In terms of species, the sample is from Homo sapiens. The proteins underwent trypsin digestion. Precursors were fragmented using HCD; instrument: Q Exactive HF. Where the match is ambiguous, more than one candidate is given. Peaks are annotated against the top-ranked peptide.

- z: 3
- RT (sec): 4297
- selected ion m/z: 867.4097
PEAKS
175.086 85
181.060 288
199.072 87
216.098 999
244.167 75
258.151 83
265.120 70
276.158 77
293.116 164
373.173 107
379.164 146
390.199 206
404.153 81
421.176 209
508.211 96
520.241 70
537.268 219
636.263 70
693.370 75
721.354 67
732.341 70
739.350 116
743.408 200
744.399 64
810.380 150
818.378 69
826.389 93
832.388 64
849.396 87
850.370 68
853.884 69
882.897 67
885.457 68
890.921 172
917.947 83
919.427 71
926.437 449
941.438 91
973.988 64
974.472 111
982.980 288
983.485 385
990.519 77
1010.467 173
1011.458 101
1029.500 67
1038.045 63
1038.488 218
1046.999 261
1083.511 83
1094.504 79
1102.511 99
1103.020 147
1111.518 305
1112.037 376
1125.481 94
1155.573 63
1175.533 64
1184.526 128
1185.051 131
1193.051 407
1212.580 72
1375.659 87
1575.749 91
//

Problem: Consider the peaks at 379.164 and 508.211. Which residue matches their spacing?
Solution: Difference 129.047, in line with glutamate (E) (residue mass 129.043).

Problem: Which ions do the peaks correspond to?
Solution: 199.07 [b(2)-NH3]; 216.10 [b(2)]; 265.12 [internal-YE-CO]; 276.16 [y(2)]; 293.12 [internal-YE]; 373.17 [y(3)-NH3]; 379.16 [b(3)]; 390.20 [y(3)]; 421.18 [internal-QYE]; 508.21 [b(4)]; 520.24 [y(4)-NH3]; 537.27 [y(4)]; 636.26 [b(5)]; 739.35 [y(5)]; 810.38 [y(6)]; 826.39 [y(13)++]; 890.92 [y(14)++]; 926.44 [y(15)++]; 973.99 [y(16)-H2O++]; 974.47 [y(16)-NH3++]; 982.98 [y(16)++]; 983.49 [y(16)++ isotope]; 1010.47 [y(8)]; 1038.49 [y(17)-NH3++]; 1047.00 [y(17)++]; 1102.51 [y(18)-H2O++]; 1103.02 [y(18)-NH3++]; 1111.52 [y(18)++]; 1125.48 [y(9)]; 1184.53 [y(19)-NH3++]; 1193.05 [y(19)++]

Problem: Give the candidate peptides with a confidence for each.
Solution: {"SQYEQLAEQNRKDAEAW(+15.99)FNEK": "high"}

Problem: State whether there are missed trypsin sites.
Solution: 2 missed, following R11 and K12.

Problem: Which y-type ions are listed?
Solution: y2, y3, y4, y5, y6, y8, y9, y13, y14, y15, y16, y17, y18 and y19.

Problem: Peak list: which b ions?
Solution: b2, b3, b4 and b5.

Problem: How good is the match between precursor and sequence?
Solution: Calculated m/z: 867.4052; error: +5.1 ppm.